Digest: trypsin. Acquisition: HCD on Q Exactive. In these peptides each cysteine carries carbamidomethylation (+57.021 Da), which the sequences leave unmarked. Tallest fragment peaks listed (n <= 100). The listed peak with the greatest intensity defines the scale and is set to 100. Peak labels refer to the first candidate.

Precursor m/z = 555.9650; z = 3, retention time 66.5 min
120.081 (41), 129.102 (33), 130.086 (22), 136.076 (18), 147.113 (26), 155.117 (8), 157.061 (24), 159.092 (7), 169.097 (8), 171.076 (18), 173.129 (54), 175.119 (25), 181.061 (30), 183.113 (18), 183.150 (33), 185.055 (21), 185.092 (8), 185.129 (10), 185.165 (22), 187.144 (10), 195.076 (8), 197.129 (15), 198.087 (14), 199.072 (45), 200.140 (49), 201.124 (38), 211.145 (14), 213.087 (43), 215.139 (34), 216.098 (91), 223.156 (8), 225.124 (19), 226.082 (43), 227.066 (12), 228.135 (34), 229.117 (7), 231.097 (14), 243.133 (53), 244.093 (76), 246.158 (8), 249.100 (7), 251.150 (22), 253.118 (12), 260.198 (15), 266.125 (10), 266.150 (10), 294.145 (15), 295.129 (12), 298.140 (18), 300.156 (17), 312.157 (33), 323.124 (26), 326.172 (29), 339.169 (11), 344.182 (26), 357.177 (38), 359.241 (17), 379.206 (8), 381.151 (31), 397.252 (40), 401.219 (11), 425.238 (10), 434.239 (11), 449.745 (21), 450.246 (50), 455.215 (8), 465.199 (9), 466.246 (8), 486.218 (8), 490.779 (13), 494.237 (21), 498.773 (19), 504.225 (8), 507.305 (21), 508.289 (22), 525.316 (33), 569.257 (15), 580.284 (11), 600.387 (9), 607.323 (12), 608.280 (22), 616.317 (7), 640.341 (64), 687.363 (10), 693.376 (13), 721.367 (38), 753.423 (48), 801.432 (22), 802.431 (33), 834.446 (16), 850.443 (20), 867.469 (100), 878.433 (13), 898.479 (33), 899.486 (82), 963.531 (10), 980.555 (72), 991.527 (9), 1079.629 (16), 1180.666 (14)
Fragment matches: 147.113 [y1] | 260.198 [y2] | 397.252 [y3] | 525.316 [y4] | 640.341 [y5] | 753.423 [y6] | 867.469 [y7] | 434.239 [y7 2+] | 980.555 [y8] | 490.779 [y8 2+] | 1079.629 [y9] | 1180.666 [y10] | 244.093 [b2] | 357.177 [b3] | 486.218 [b4] | 129.102 [y1-H2O] | 130.086 [y1-NH3] | 507.305 [y4-H2O] | 508.289 [y4-NH3] | 312.157 [y5-NH3 2+] | 850.443 [y7-NH3] | 425.238 [y7-H2O 2+] | 963.531 [y8-NH3] | 226.082 [b2-H2O] | 227.066 [b2-NH3] | 339.169 [b3-H2O] | 569.257 [b5-H2O] | 216.098 [a2] | 326.172 [int(LET-H2O)] | 344.182 [int(LET)] | 379.206 [int(QHL)] | 381.151 [int(DQH)] | 494.237 [int(LDQH)]
Interpretation: NELETVLNLDQHLK
Estimated probability: 99%
Close rivals: none in contention
Modified residues: none; Molecular formula: C72H120N20O25; Error: -0.1 ppm; Matched intensity: 43%; Precursor neutral mass: 1664.873 Da; Order taken from the database: N1-E2